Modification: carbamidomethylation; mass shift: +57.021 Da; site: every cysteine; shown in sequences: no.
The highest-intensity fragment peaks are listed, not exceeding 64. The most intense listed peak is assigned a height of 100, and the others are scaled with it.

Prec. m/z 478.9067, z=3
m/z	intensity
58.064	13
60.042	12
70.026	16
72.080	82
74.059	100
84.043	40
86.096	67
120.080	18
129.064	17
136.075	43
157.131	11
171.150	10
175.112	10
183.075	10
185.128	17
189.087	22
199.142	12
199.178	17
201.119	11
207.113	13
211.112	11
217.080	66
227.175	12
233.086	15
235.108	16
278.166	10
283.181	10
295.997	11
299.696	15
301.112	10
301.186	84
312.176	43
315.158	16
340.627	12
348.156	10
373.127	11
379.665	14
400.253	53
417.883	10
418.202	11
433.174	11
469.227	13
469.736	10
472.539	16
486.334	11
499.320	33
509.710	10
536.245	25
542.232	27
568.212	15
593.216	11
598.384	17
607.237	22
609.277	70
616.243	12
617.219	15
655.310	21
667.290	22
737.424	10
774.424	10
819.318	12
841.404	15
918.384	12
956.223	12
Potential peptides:
* YAQEDETVVVPGK - confident, 99%
Chemical formula: C63H99N15O23
Monoisotopic mass: 1433.7038 Da
Precursor mass error: -3.9 ppm
Share of listed intensity explained: 38%
Bond coverage: 7 of 12
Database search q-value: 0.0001
Taxon: Haloferax mediterranei
Precursor neutral mass: 1433.698 Da
Order not shown by the fragments: Y1-A2, Q3-D5, E6-T7, P11-G12
Interpreted peaks: 74.059 is y1^2+, 301.186 is y3, 400.253 is y4, 499.320 is y5, 598.384 is y6, 299.696 is y6^2+, 235.108 is b2, 607.237 is b5, 819.318 is b7-H2O, 918.384 is b8-H2O, 207.113 is a2, 72.080 is immonium V, 84.043 is immonium E-H2O, 136.075 is immonium Y

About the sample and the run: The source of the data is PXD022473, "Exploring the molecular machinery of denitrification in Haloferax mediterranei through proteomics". Sample species: Haloferax mediterranei ATCC 33500. The study characterises the membrane proteome of the haloarchaeon Haloferax mediterranei grown anaerobically with nitrate (denitrifying conditions). Membranes were solubilised with Triton X-100 into micelles, which were enriched for denitrification enzymes by two anion-exchange chromatography steps, and the crude extract and eluates were analysed by LC-MS/MS. Sample conditions: strain: R-4 (ATCC 33500); material: membrane fraction (detergent micelles); genotype: wild type; treatment: anaerobic with 50 mM nitrate (denitrifying); time: 6 days anaerobic incubation; medium: 20% salt water with 0.5% yeast extract; extract: Triton X-100 solubilised membrane proteins; method: reversed-phase peptide LC, positive ESI QTOF, Auto MS/MS. The proteins were cleaved with trypsin. Fragmented using CID.